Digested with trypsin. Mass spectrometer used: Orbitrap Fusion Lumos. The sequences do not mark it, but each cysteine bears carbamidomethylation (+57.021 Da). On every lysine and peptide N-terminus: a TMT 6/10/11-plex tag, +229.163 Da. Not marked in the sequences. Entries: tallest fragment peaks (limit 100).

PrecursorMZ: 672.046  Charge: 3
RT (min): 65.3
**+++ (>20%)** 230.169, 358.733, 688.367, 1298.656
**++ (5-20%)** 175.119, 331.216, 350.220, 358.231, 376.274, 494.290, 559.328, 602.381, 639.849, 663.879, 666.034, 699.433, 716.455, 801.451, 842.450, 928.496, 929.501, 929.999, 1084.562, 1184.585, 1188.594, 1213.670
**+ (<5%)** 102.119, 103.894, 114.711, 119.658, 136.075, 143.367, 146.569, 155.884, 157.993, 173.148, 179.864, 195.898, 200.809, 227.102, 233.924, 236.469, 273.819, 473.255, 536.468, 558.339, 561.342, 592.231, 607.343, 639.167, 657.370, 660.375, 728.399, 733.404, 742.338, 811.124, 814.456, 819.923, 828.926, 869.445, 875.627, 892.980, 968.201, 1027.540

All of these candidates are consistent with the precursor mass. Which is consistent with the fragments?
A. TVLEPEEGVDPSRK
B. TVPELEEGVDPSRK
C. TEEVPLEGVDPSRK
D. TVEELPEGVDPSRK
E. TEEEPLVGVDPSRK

D fits best. Matched fragment ions of the b and y series: 10 for A, 10 for B, 12 for C, 17 for D and 11 for E.

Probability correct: 99%
Peaks accounted for: 376.27 is y_1+ +K, 716.46 is y_4+ +PSR, 358.73 is y_4++, 494.29 is y_7++ +GVD, 1213.67 is y_9+ +PE, 607.34 is y_9++, 663.88 is y_10++ +L, 728.40 is y_11++ +E, 842.45 is y_13++ +VE, 331.22 is b_1+ +T, 559.33 is b_3+ +VE, 688.37 is b_4+ +E, 801.45 is b_5+ +L, 1027.54 is b_7+ +PE, 1084.56 is b_8+ +G, 1298.66 is b_10+ +VD, 819.92 is b_13++ +PSR, 602.38 is y_3-NH3+, 699.43 is y_4-NH3+, 350.22 is y_4-NH3++, 814.46 is y_5-NH3+, 660.38 is a_4+, 666.03 is precursor-H2O+++, 227.10 is int. PE, 230.17 is cleaved tag